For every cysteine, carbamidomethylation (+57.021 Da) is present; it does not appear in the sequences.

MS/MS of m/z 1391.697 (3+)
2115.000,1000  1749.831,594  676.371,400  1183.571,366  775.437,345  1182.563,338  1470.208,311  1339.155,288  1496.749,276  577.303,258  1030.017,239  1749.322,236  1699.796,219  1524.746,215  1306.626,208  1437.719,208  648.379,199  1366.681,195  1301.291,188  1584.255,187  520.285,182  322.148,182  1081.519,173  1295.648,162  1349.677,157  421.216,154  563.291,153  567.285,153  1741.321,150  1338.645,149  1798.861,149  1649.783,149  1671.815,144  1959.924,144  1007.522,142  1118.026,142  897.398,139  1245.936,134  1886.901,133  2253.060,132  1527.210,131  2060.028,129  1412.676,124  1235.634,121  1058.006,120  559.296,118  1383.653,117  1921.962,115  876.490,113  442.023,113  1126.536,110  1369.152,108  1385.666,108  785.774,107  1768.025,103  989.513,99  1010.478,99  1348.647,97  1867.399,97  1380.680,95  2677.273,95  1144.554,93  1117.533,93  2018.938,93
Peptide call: AALPSHVVTMLDNFPTNLHPMSQFSAAITALNSESSFAR (90%)
Modifications: none | Formula: C184H286N50O57S2 | Theoretical neutral mass: 4172.0459 Da | Intensity explained: 78% | Backbone bonds with an ion: 24 of 38 | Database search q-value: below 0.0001 | Source protein: Citrate synthase (CS, A0A0B4KJH3) | Location: 148-186 | Precursor neutral mass: 4172.069 Da
Identified fragments: int. PSH 322.15, int. PSHV 421.22, int. PSHVV 520.29, b6-H2O 559.30, int. PTNLH 563.29, y5 567.29, b6 577.30, a7 648.38, b7 676.37, b8 775.44, b9 876.49, y8 897.40, b10-H2O 989.51, b10 1007.52, y9 1010.48, b19++ 1030.02, y20++ 1058.01, y10 1081.52, y21-H2O++ 1117.53, y21-NH3++ 1118.03, y21++ 1126.54, y11 1182.56, y11 isotope 1183.57, b12 1235.63, y12 1295.65, y36+++ 1306.63, y25++ 1339.16, b13 1349.68, y13 1366.68, prec-H2O+++ 1385.67, y26++ 1412.68, y14 1437.72, b14 1496.75, y15 1524.75, y28++ 1527.21, y16 1671.82, y31++ 1699.80, y32++ 1749.32, y32++ isotope 1749.83, y33++ 1798.86, y34++ 1867.40, y18 1886.90, b18 1921.96, y20 2115.00, y25 2677.27

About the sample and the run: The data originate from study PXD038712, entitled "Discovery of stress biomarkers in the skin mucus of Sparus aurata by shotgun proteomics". In terms of species, the sample is from Sparus aurata. Recorded for this sample: material: skin mucus; treatment: hypoxia. Peptides were produced with trypsin as the protease. Which instrument? Q Exactive.